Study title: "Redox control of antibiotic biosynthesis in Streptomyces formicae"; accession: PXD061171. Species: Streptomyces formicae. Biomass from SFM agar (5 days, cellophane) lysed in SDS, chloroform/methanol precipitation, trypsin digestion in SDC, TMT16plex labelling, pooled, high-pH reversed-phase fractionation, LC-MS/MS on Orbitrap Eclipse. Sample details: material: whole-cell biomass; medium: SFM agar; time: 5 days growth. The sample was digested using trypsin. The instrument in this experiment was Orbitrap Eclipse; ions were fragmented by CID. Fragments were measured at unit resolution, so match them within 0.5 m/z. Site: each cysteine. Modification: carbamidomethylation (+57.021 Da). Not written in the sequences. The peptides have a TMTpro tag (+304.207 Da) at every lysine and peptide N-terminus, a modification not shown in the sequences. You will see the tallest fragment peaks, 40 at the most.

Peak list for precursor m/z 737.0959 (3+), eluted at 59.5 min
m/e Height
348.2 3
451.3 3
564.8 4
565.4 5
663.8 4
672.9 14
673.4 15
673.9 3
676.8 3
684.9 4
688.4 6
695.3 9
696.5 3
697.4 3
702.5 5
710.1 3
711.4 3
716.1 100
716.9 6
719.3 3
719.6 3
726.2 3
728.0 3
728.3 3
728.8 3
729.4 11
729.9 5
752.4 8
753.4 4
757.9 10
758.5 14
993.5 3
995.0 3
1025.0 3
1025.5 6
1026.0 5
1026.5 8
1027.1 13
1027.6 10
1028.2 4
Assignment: KVYESELGPM[Oxidation]K [0.99]
Modified residues: oxidation on M10
Molecular formula: C81[13C]21H168N16[15N]6O28S
Theoretical neutral mass: 2208.2646 Da
Precursor error: +0.6 ppm
Intensity explained: 21%
Cleavages seen: 4 of 10
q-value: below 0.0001
Observed mass: 2208.266 Da
Order taken from the database: K1-E6, P9-M10
Peak labels: y_3(2+) 348.2; y_1 451.3; b_6(2+) 673.4; y_3 695.3; y_3 13C 696.5; b_7(2+) 729.4; y_4 752.4; y_4 13C 753.4; b_8(2+) 757.9